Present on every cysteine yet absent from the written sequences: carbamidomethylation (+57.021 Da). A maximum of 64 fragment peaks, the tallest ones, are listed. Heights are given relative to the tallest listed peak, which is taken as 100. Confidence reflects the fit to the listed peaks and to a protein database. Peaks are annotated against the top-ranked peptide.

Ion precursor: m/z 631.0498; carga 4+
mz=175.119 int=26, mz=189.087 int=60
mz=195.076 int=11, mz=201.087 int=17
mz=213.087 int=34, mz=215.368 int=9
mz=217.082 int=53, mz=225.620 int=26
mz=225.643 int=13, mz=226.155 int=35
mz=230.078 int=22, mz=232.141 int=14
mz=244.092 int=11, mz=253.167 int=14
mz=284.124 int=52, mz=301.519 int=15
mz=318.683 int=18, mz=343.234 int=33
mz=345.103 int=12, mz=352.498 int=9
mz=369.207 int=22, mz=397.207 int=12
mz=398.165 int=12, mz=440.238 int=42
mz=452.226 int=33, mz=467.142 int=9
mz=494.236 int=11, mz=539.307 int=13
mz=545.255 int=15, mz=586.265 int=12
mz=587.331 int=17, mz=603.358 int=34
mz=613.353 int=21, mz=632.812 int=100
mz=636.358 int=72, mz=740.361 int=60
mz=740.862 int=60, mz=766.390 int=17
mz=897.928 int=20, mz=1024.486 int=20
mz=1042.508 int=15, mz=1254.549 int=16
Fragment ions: 175.119 is y_1 +R | 232.141 is y_2 +G | 440.238 is y_4 +AH | 539.307 is y_5 +V | 636.358 is y_6 +P | 318.683 is y_6++ | 1024.486 is y_11 | 740.361 is y_15++ | 897.928 is y_18++ +VTD | 217.082 is b_2 +SE | 189.087 is a_2 | 244.092 is internal EGG | 284.124 is internal PDA | 397.207 is internal PDAI | 398.165 is internal NPDA | 740.862 is y_15++ 13C
Proposed peptides:
#1 SENPDAIVTDPKTEGGGGCPVAHGR: strong, 90%
Monoisotopic mass: 2520.1663 Da
Share of listed intensity explained: 49%
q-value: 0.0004
Neutral mass: 2520.170 Da

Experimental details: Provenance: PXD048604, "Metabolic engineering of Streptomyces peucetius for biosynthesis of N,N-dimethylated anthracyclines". The biological material was derived from Streptomyces peucetius subsp. caesius. The protein sample was treated with trypsin for digestion. Spectra from Q Exactive HF, fragmentation method HCD.